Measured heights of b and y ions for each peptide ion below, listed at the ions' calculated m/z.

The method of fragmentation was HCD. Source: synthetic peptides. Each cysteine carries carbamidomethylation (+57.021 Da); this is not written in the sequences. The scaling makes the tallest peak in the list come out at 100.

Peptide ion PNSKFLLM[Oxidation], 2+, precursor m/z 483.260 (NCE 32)
<pre>
[166.053] 100 [y1]
[212.103] 23 [b2]
[279.137] 34 [y2]
[299.135] 9 [b3]
[344.195] 4 [b6^2]
[392.221] 4 [y3]
[400.737] 2 [b7^2]
[427.230] 10 [b4]
[539.290] 8 [y4]
[574.298] 10 [b5]
[667.385] 5 [y5]
[687.382] 21 [b6]
[754.417] 19 [y6]
[800.466] 16 [b7]
[868.460] 32 [y7]
</pre>

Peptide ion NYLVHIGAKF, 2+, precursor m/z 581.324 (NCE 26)
<pre>
[166.086] 13 [y1]
[278.114] 80 [b2]
[294.181] 18 [y2]
[336.695] 3 [y6^2]
[365.218] 4 [y3]
[386.229] 2 [y7^2]
[391.198] 71 [b3]
[422.240] 23 [y4]
[490.266] 18 [b4]
[498.785] 19 [b9^2]
[524.303] 35 [y9^2]
[535.324] 23 [y5]
[627.325] 18 [b5]
[672.383] 63 [y6]
[740.409] 17 [b6]
[771.451] 75 [y7]
[797.430] 6 [b7]
[868.468] 21 [b8]
[884.535] 100 [y8]
[996.562] 5 [b9]
[1047.599] 3 [y9]
</pre>

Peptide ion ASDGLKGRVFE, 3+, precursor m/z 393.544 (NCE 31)
<pre>
[148.060] 42 [y1]
[159.076] 13 [b2]
[295.129] 15 [y2]
[304.164] 4 [y5^2]
[368.211] 19 [y6^2]
[424.753] 10 [y7^2]
[453.264] 72 [y8^2]
[510.777] 87 [y9^2]
[550.298] 6 [y4]
[554.293] 100 [y10^2]
[607.320] 83 [y5]
[735.415] 56 [y6]
[848.499] 8 [y7]
[905.520] 11 [y8]
</pre>

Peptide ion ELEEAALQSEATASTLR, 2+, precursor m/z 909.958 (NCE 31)
<pre>
[175.119] 13 [y1]
[243.134] 25 [b2]
[288.203] 6 [y2]
[372.177] 20 [b3]
[389.251] 8 [y3]
[468.243] 2 [y9^2]
[476.283] 16 [y4]
[501.219] 9 [b4]
[547.320] 15 [y5]
[572.256] 12 [b5]
[643.293] 31 [b6]
[648.367] 24 [y6]
[719.405] 32 [y7]
[756.377] 7 [b7]
[848.447] 24 [y8]
[884.436] 3 [b8]
[935.479] 100 [y9]
[971.468] 2 [b9]
[1063.538] 96 [y10]
[1176.622] 80 [y11]
[1247.659] 63 [y12]
[1318.696] 34 [y13]
[1430.665] 2 [b14]
[1447.739] 13 [y14]
[1576.781] 5 [y15]
</pre>

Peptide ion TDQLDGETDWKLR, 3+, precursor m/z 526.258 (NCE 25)
<pre>
[175.119] 4 [y1]
[217.082] 42 [b2]
[288.203] 4 [y2]
[301.692] 11 [y4^2]
[345.140] 24 [b3]
[359.206] 2 [y5^2]
[409.730] 11 [y6^2]
[416.298] 4 [y3]
[458.225] 7 [b4]
[474.251] 3 [y7^2]
[502.762] 40 [y8^2]
[560.275] 94 [y9^2]
[573.251] 2 [b5]
[602.377] 8 [y4]
[616.817] 100 [y10^2]
[680.846] 85 [y11^2]
[717.404] 5 [y5]
[738.360] 40 [y12^2]
[759.316] 2 [b7]
[818.452] 8 [y6]
[1004.516] 4 [y8]
[1119.543] 6 [y9]
</pre>

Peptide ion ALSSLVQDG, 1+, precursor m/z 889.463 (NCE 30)
<pre>
[185.128] 44 [b2]
[272.160] 30 [b3]
[319.125] 66 [y3]
[359.193] 75 [b4]
[418.193] 33 [y4]
[472.277] 100 [b5]
[571.345] 41 [b6]
</pre>

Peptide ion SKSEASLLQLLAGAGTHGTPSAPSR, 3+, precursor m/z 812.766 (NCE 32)
<pre>
[175.119] 11 [y1]
[216.134] 100 [b2]
[262.151] 2 [y2]
[303.166] 23 [b3]
[359.204] 33 [y3]
[408.727] 3 [b8^2]
[430.241] 7 [y4]
[432.209] 17 [b4]
[455.230] 28 [y9^2]
[472.756] 4 [b9^2]
[503.246] 23 [b5]
[505.754] 8 [y10^2]
[517.273] 3 [y5]
[529.298] 6 [b10^2]
[534.265] 13 [y11^2]
[569.784] 7 [y12^2]
[585.840] 2 [b11^2]
[590.278] 14 [b6]
[598.294] 38 [y13^2]
[614.326] 100 [y6]
[621.359] 2 [b12^2]
[633.813] 39 [y14^2]
[690.355] 44 [y15^2]
[703.362] 21 [b7]
[715.373] 18 [y7]
[746.897] 32 [y16^2]
[772.395] 78 [y8]
[810.926] 37 [y17^2]
[816.446] 19 [b8]
[832.952] 4 [b17^2]
[861.463] 3 [b18^2]
[867.468] 50 [y18^2]
[909.454] 39 [y9]
[911.987] 7 [b19^2]
[924.010] 17 [y19^2]
[944.505] 18 [b9]
[967.526] 34 [y20^2]
[1003.045] 21 [y21^2]
[1010.501] 10 [y10]
[1039.547] 2 [b22^2]
[1057.589] 12 [b10]
[1067.523] 50 [y11]
[1111.082] 48 [y23^2]
[1138.560] 16 [y12]
[1170.673] 7 [b11]
[1195.581] 61 [y13]
[1241.710] 3 [b12]
[1266.619] 58 [y14]
[1298.731] 2 [b13]
[1369.769] 2 [b14]
[1379.703] 31 [y15]
[1492.787] 13 [y16]
[1527.838] 3 [b16]
[1620.845] 8 [y17]
[1733.929] 3 [y18]
</pre>